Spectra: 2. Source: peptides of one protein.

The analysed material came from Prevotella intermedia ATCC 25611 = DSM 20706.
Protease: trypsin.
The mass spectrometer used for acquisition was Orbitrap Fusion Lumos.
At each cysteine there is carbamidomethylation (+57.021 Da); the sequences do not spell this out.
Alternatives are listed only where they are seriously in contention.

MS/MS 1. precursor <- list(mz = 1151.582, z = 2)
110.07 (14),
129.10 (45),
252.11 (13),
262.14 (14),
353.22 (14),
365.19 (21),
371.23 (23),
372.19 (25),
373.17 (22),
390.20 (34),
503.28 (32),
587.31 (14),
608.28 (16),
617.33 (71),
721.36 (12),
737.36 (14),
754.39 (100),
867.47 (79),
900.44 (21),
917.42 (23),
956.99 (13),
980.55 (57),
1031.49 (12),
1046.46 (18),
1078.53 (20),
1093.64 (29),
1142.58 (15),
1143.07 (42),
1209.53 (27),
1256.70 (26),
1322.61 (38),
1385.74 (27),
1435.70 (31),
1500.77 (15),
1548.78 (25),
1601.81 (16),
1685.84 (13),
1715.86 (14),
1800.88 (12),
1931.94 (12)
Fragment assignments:
- y2, 262.14
- y3, 390.20
- y4, 503.28
- y5, 617.33
- y6, 754.39
- y7, 867.47
- y8, 980.55
- y9, 1093.64
- y10, 1256.70
- y11, 1385.74
- y12, 1500.77
- y13, 1601.81
- y14, 1715.86
- y16, 1931.94
- b3, 371.23
- b5, 587.31
- b8, 917.42
- b9, 1046.46
- b10, 1209.53
- b11, 1322.61
- b12, 1435.70
- b13, 1548.78
- b14, 1685.84
- b15^2, 900.44
- b16^2, 956.99
- b18^2, 1078.53
- y1-H2O, 129.10
- y3-H2O, 372.19
- y3-NH3, 373.17
- y6-NH3, 737.36
- b3-H2O, 353.22
- prec-H2O^2, 1142.58
- prec-NH3^2, 1143.07
- int(HN), 252.11
- int(LHN), 365.19
- imm. H, 110.07
Top candidate: KIESENTDEYIILHNIQDK, near certain, 99%

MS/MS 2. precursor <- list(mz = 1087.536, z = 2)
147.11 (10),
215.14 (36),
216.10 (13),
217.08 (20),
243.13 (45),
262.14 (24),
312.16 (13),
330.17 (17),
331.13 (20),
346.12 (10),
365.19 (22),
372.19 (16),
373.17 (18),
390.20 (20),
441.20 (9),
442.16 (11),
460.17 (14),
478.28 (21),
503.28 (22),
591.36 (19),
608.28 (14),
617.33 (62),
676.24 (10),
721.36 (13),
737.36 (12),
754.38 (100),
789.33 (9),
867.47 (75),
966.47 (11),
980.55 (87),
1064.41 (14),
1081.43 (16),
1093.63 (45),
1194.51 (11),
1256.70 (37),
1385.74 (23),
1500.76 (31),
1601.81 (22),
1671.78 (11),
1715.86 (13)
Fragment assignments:
- y1, 147.11
- y2, 262.14
- y3, 390.20
- y4, 503.28
- y5, 617.33
- y6, 754.38
- y7, 867.47
- y8, 980.55
- y9, 1093.63
- y10, 1256.70
- y11, 1385.74
- y12, 1500.76
- y13, 1601.81
- y14, 1715.86
- y16^2, 966.47
- b2, 243.13
- b3, 330.17
- b7, 789.33
- b9, 1081.43
- b10, 1194.51
- b14, 1671.78
- y3-H2O, 372.19
- y3-NH3, 373.17
- y6-NH3, 737.36
- b3-H2O, 312.16
- b4-H2O, 441.20
- b9-NH3, 1064.41
- a2, 215.14
- int(NT), 216.10
- int(ES), 217.08
- int(SEN), 331.13
- int(ESE), 346.12
- int(LHN), 365.19
- int(ESEN), 460.17
- int(ILHN), 478.28
Top candidate: IESENTDEYIILHNIQDK, near certain, 99%

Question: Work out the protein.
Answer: Peptidase M6 (CTM62_02565, A0A2D3L5B1).

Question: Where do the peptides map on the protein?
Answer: KIESENTDEYIILHNIQDK (406-424), IESENTDEYIILHNIQDK (407-424).

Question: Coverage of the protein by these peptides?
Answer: 3% of the protein: 19 of 588 residues.